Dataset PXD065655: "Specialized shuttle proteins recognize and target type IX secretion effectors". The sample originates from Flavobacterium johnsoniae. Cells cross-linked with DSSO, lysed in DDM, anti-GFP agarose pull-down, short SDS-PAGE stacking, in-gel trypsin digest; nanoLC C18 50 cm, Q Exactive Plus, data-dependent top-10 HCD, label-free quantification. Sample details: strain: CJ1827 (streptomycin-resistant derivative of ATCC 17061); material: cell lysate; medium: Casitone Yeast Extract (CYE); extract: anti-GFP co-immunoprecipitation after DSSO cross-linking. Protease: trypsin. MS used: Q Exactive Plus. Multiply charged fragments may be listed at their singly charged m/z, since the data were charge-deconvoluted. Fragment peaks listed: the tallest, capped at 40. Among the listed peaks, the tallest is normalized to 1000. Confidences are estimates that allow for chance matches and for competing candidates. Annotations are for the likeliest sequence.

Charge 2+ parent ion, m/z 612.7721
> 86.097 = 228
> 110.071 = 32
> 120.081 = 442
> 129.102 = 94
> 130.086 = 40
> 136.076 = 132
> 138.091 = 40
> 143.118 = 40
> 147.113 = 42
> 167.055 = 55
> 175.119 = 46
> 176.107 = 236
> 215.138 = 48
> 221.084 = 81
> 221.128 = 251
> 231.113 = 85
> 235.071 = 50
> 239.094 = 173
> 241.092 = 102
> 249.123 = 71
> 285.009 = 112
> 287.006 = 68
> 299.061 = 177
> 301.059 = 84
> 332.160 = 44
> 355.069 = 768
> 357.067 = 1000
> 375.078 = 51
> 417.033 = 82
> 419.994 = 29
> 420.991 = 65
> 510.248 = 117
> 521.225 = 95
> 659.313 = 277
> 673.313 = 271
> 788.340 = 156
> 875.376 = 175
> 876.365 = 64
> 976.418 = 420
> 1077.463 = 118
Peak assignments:
  175.119 y(1)
  510.248 y(4)
  673.313 y(5)
  788.340 y(6)
  875.376 y(7)
  976.418 y(8)
  1077.463 y(9)
  249.123 b(2)
  231.113 b(2)-H2O
  332.160 b(3)-H2O
  221.128 a(2)
  120.081 F immonium
  136.076 Y immonium
Call: FTTSDYGMFR - 99%
Mods: none
Chemical formula: C55H77N13O17S
Calculated monoisotopic mass: 1223.5281 Da
Bond coverage: 7 of 9
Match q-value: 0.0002
Observed mass: 1223.530 Da
Residues whose order the peaks leave open: G7-F9